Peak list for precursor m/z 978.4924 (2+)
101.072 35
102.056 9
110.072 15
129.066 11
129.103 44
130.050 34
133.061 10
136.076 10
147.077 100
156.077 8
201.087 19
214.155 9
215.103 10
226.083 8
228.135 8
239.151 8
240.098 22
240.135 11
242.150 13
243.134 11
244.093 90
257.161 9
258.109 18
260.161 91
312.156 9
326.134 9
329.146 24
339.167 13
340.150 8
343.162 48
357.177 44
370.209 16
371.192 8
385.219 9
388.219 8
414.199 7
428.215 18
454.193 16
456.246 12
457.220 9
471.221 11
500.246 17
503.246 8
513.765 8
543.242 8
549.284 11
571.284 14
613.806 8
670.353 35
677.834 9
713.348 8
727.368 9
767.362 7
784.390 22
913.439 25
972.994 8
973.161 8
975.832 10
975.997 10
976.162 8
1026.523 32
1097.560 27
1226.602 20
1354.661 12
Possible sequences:
1) KQQDAVNELAEQVDQLQ, firm, 99%
Modified residues: none
Mass error: +5.4 ppm
Matched intensity: 84%
Precursor neutral mass: 1954.970 Da
Ions assigned:
101.072 35 imm Q
102.056 9 imm E
110.072 15 ?
129.066 11 y1-H2O
129.103 44 ?
130.050 34 y1-NH3
133.061 10 ?
136.076 10 ?
147.077 100 y1
156.077 8 ?
201.087 19 int(AE)
214.155 9 ?
215.103 10 int(VD)
226.083 8 ?
228.135 8 int(QV)
239.151 8 b2-H2O
240.098 22 int(EQ-H2O)
240.135 11 b2-NH3
242.150 13 y2-H2O
243.134 11 y2-NH3
244.093 90 int(QD)
257.161 9 b2
258.109 18 int(EQ)
260.161 91 y2
312.156 9 ?
326.134 9 ?
329.146 24 int(AEQ)
339.167 13 int(NEL-H2O)
340.150 8 ?
343.162 48 int(VNE)
357.177 44 int(NEL)
370.209 16 y3-H2O
371.192 8 y3-NH3
385.219 9 b3
388.219 8 y3
414.199 7 int(QDAV)
428.215 18 int(NELA)
454.193 16 ?
456.246 12 int(VNEL)
457.220 9 b8^2+
471.221 11 int(QVDQ)
500.246 17 b4
503.246 8 y4
513.765 8 b9^2+
543.242 8 ?
549.284 11 b10^2+
571.284 14 b5
613.806 8 b11^2+
670.353 35 b6
677.834 9 b12^2+
713.348 8 y6-NH3
727.368 9 b13^2+
767.362 7 b7-NH3
784.390 22 b7
913.439 25 b8
972.994 8 ?
973.161 8 ?
975.832 10 ?
975.997 10 ?
976.162 8 ?
1026.523 32 b9
1097.560 27 b10
1226.602 20 b11
1354.661 12 b12

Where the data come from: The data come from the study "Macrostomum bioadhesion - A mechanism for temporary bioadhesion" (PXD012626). Biological source: Macrostomum lignano. Experimental condition: strain: DV1; material: tail tissue; extract: deglycosylated. Protein digestion was performed with Lys-N. Mass spectrometer Q Exactive, fragmentation HCD.